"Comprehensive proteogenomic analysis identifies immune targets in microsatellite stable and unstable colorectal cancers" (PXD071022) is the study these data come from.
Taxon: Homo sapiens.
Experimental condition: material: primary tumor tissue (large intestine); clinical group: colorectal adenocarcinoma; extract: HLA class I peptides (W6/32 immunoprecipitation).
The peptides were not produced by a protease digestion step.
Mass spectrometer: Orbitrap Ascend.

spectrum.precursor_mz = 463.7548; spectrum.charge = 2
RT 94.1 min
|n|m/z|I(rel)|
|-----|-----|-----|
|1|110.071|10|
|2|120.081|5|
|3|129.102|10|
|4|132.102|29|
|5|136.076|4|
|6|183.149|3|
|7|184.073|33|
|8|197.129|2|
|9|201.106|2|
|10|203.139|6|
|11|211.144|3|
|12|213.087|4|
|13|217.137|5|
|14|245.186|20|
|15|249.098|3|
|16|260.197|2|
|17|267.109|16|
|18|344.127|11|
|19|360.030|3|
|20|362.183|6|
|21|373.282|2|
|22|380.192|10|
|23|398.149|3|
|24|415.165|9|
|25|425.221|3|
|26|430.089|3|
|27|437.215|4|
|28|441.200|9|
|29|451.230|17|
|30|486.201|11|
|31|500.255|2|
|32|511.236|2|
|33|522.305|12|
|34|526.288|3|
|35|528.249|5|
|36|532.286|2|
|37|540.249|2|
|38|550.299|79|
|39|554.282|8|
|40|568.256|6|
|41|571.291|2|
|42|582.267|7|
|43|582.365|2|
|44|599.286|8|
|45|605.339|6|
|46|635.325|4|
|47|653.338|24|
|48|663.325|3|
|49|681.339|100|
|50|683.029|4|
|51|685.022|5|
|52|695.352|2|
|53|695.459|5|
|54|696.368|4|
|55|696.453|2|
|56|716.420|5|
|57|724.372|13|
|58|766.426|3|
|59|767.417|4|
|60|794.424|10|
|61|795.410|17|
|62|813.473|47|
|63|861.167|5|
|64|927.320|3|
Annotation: y1 at 132.102; y2 at 203.139; b2 at 211.144; b6 at 653.338; b7 at 724.372; b8 at 795.410; y6-H2O at 599.286; b6-H2O at 635.325; a2 at 183.149; a8 at 767.417
Peptide: LPVPMDAAL, probability 95%
Modified residues: none; Molecular formula: C42H71N9O12S; Precursor error: +0.8 ppm; Matched intensity: 17%; Bonds covered: 4 of 8; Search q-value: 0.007; From protein: Ubiquitin carboxyl-terminal hydrolase 5 (USP5, P45974)